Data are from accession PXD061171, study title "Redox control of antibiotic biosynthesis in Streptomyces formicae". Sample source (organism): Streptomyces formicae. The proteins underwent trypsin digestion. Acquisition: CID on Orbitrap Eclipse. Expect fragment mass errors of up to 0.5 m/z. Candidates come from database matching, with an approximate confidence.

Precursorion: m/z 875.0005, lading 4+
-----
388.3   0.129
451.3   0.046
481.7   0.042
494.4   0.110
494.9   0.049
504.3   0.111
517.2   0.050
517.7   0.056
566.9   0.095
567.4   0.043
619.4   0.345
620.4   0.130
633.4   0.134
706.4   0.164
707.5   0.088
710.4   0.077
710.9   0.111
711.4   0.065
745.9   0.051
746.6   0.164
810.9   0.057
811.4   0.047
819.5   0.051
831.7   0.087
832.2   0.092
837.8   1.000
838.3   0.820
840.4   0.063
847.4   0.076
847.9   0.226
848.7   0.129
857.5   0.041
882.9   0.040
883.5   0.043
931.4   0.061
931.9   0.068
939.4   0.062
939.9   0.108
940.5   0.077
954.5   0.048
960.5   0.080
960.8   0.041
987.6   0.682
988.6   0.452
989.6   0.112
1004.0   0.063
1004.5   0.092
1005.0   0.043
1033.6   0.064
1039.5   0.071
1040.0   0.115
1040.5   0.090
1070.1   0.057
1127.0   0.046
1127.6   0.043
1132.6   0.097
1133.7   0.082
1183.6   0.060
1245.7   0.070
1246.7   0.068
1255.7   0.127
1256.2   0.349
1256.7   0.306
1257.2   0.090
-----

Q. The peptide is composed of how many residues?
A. Residues: 26.

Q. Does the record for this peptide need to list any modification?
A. Yes (a TMTpro tag on the N-terminus, a TMTpro tag on K19 and a TMTpro tag on K26).

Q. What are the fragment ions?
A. 451.3: y_1+, 619.4: y_3+, 706.4: y_4+, 819.5: y_5+, 987.6: y_7+, 494.4: y_7++, 710.4: y_8++, 1033.6: b_8+, 1132.6: b_9+, 566.9: b_9++, 1245.7: b_10+, 847.9: b_14++, 882.9: b_15++, 939.9: b_16++, 1004.5: b_17++, 1040.0: b_18++, 1256.2: b_19++, 504.3: y_2-H2O+, 838.3: b_14-H2O++, 620.4: y_3+ 13C, 707.5: y_4+ 13C, 988.6: y_7+ 13C, 1133.7: b_9+ 13C, 1246.7: b_10+ 13C

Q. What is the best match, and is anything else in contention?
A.
1. [TMTpro]-SLGDVDAAVINGNYALEAK[TMTpro]PALSPAK[TMTpro]: 99%